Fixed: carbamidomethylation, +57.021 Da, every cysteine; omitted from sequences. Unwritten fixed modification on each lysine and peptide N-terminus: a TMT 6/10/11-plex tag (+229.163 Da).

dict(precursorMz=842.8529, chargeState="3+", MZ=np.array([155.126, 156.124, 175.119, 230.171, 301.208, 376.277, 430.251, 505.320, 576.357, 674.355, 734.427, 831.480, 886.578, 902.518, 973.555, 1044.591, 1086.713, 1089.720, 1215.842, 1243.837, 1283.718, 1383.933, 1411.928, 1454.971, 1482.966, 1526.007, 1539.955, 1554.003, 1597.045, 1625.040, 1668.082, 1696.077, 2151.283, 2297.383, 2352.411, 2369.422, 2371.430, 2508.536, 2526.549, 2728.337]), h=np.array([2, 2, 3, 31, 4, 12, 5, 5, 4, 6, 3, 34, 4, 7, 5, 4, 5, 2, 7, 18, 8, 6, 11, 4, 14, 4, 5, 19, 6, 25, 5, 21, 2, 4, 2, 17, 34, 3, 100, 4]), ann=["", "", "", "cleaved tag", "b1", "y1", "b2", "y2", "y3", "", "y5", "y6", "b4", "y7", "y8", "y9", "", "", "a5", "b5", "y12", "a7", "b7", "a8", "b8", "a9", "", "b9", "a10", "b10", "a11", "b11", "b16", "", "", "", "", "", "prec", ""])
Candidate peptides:
1. AEVKKPAAAAAPGTAEK (0.99)
Theoretical neutral mass: 2525.5352 Da
Precursor mass error: +0.6 ppm
Cleavages seen: 13 of 16
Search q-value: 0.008
Peptide ends: one end was not made by the enzyme
Stretches of unproven order: V3-K4, P6-A7, G13-T14

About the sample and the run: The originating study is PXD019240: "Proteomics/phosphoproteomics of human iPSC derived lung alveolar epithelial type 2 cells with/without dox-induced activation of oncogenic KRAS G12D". The specimen is from Homo sapiens. Sample conditions: strain: iPSC line with NKX2-1 GFP and SFTPC tdTomato reporters; material: iPSC-derived alveolar epithelial type 2 cells; genotype: doxycycline-inducible KRAS G12D in AAVS1; extract: whole proteome; tmt mix: doxycycline vs vehicle. The proteins were cleaved with trypsin. Analysis was carried out on Q Exactive HF-X. Fragment m/z values are singly charged equivalents where a charge could be assigned, and as recorded otherwise.